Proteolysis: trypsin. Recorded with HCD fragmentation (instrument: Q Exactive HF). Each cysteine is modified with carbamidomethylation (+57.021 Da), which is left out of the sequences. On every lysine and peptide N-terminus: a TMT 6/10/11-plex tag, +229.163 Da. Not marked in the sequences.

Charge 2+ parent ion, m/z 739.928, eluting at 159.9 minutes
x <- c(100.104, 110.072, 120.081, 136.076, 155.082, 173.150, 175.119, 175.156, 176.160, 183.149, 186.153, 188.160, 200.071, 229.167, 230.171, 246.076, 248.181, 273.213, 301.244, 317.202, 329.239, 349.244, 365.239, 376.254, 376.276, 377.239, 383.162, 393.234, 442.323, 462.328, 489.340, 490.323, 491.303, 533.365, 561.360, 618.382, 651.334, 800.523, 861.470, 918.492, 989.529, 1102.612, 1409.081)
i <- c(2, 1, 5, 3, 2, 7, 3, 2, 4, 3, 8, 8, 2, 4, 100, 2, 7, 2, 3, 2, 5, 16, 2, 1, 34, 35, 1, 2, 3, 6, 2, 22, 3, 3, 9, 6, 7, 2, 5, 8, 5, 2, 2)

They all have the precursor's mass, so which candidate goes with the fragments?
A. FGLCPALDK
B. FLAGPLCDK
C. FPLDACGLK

Pick B, FLAGPLCDK. Count of matched b and y ions: 4 for A, 11 for B and 3 for C.

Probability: 99%
Assignments:
m/z 376.28: y1
m/z 491.30: y2
m/z 651.33: y3
m/z 861.47: y5
m/z 918.49: y6
m/z 989.53: y7
m/z 1102.61: y8
m/z 377.24: b1
m/z 490.32: b2
m/z 561.36: b3
m/z 618.38: b4
m/z 349.24: a1
m/z 462.33: a2
m/z 533.37: a3
m/z 155.08: internal GP
m/z 120.08: imm. F
m/z 230.17: intact tag